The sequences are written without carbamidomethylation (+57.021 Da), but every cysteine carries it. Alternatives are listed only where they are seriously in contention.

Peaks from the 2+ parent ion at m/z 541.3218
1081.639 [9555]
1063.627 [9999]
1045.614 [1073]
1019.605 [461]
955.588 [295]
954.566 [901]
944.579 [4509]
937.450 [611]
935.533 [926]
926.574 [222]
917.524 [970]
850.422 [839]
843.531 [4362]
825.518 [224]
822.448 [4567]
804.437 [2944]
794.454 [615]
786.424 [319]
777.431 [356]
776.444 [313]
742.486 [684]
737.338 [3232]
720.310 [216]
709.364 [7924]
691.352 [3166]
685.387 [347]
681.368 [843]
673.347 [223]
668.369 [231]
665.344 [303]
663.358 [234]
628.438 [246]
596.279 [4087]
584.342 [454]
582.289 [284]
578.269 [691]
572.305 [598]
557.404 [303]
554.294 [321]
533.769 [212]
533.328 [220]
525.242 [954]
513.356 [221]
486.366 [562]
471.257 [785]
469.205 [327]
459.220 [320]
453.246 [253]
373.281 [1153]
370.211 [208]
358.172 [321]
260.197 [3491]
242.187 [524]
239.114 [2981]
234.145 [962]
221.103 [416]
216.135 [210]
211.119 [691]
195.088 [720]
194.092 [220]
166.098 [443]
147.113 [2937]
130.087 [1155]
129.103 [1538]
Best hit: HTTNAALILK [99%]
Chemical formula: C48H84N14O14; Bond coverage: 9 of 9; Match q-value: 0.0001; Protein match: Glia maturation factor beta (LOC113498694, A0A7E5W2U0); Position in protein: 27-36
What each peak is: 129.10 (y1-H2O+) | 130.09 (y1-NH3+) | 147.11 (y1+) | 211.12 (a2+) | 221.10 (b2-H2O+) | 239.11 (b2+) | 242.19 (y2-H2O+) | 260.20 (y2+) | 358.17 (internal TNAA) | 370.21 (internal NAAL) | 373.28 (y3+) | 486.37 (y4+) | 525.24 (b5+) | 557.40 (y5+) | 578.27 (b6-H2O+) | 596.28 (b6+) | 628.44 (y6+) | 681.37 (a7+) | 691.35 (b7-H2O+) | 709.36 (b7+) | 742.49 (y7+) | 794.45 (a8+) | 804.44 (b8-H2O+) | 822.45 (b8+) | 825.52 (y8-H2O+) | 843.53 (y8+) | 917.52 (b9-H2O+) | 926.57 (y9-H2O+) | 935.53 (b9+) | 944.58 (y9+) | 1081.64 (precursor+)

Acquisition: The study's record names Spodoptera frugiperda and Trichoplusia ni. Sample details: strain: High Five; material: cells; extract: tryptic peptides, high pH reversed-phase prefractionated; method: MaxQuant Andromeda peak list, HCD FTMS. The digest was prepared with trypsin. Fragment m/z values are singly charged equivalents where a charge could be assigned, and as recorded otherwise.